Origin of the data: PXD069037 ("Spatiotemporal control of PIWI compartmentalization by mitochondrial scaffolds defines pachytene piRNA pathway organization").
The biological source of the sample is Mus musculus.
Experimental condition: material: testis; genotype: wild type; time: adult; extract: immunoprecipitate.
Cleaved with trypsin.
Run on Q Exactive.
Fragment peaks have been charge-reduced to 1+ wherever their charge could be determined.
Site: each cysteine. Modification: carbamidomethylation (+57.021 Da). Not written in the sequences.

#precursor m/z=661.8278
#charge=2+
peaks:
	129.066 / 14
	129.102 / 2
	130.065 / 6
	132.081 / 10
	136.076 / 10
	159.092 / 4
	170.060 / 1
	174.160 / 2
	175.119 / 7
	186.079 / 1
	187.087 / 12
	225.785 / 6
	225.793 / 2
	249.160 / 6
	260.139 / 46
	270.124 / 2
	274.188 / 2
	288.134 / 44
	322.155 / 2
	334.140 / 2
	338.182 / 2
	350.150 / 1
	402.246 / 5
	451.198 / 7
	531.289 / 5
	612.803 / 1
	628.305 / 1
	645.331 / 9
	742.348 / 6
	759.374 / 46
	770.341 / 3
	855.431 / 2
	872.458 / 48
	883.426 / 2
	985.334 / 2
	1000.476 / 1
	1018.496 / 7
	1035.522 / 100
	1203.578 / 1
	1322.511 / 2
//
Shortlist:
1. TWYINNEQVR - 0.99
Modifications: none; Elemental formula: C59H87N17O18; Precursor mass error: -0.3 ppm; Intensity explained: 82%; Observed mass: 1321.641 Da; Order taken from the database: T1-W2
Fragment assignments: 136.076 is immonium Y | 159.092 is immonium W | 175.119 is y1 | 260.139 is a2 | 270.124 is b2-H2O | 274.188 is y2 | 288.134 is b2 | 322.155 is internal WY-CO | 350.150 is internal WY | 402.246 is y3 | 451.198 is b3 | 531.289 is y4 | 628.305 is y5-NH3 | 645.331 is y5 | 742.348 is y6-NH3 | 759.374 is y6 | 855.431 is y7-NH3 | 872.458 is y7 | 1018.496 is y8-NH3 | 1035.522 is y8